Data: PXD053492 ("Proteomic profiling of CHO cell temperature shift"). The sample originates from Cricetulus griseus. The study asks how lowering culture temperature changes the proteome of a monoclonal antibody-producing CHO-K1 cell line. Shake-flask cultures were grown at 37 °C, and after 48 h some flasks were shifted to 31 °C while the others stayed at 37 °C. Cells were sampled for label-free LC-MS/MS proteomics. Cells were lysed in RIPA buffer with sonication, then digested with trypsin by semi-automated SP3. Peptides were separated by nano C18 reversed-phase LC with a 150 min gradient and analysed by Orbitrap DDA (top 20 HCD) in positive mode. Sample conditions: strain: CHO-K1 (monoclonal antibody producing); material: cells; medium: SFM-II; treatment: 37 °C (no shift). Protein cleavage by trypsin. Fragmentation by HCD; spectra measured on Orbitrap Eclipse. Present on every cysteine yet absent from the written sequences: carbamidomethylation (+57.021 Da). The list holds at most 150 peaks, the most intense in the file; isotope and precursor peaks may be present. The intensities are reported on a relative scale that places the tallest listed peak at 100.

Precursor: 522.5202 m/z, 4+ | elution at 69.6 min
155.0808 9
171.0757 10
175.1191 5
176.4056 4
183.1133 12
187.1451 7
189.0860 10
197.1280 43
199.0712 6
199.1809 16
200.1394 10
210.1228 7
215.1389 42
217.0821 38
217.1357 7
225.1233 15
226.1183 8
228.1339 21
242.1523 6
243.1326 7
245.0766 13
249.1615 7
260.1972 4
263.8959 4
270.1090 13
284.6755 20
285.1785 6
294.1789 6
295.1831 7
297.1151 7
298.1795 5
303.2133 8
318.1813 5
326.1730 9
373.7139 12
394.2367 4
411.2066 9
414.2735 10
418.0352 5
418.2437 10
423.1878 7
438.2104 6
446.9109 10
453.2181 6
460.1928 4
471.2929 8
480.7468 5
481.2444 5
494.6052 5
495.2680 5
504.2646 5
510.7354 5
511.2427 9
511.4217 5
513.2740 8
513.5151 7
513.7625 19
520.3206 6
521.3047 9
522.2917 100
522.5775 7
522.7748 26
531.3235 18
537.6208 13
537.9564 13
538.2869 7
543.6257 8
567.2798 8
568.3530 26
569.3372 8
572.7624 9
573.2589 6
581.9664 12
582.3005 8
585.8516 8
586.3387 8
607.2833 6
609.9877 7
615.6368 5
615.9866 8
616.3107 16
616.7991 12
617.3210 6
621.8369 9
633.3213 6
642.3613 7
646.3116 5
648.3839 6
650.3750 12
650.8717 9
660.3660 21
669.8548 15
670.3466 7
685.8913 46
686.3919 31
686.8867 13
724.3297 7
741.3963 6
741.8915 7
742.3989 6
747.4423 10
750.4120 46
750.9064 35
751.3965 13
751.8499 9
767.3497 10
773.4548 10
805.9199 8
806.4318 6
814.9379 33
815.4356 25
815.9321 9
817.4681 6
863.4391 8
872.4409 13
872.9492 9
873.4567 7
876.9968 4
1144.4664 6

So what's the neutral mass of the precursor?
(m/z − 1.00728) × 4 = 2086.052 Da.

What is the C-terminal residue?
Lysine, i.e. K.

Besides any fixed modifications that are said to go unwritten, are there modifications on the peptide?
The answer is no.

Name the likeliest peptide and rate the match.
ELTDEEAERLQLEIDRK
Confidence: 0.99

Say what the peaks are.
303.21 y(2), 418.24 y(3), 531.32 y(4), 660.37 y(5), 773.45 y(6), 585.85 y(9)^2, 650.38 y(10)^2, 685.89 y(11)^2, 750.41 y(12)^2, 814.94 y(13)^2, 543.63 y(13)^3, 872.44 y(14)^2, 581.97 y(14)^3, 243.13 b(2), 642.36 y(5)-H2O, 741.40 y(12)-H2O^2, 741.89 y(12)-NH3^2, 805.92 y(13)-H2O^2, 806.43 y(13)-NH3^2, 863.44 y(14)-H2O^2, 225.12 b(2)-H2O, 326.17 b(3)-H2O, 215.14 a(2), 582.30 y(14)^3 13C, 650.87 y(10)^2 13C, 686.39 y(11)^2 13C, 742.40 y(12)-NH3^2 13C, 815.44 y(13)^2 13C, 815.93 y(13)^2 13C2, 872.95 y(14)^2 13C, 873.46 y(14)^2 13C2

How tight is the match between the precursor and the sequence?
The calculated value is m/z 522.5208, and the resulting error is -1.2 ppm.

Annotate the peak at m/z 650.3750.
The peak at m/z 650.3750 comes from y(10)^2, that is, the last 10 residues (ERLQLEIDRK), charge 2+.

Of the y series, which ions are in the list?
y2, y3, y4, y5, y6, y9, y10, y11, y12, y13 and y14.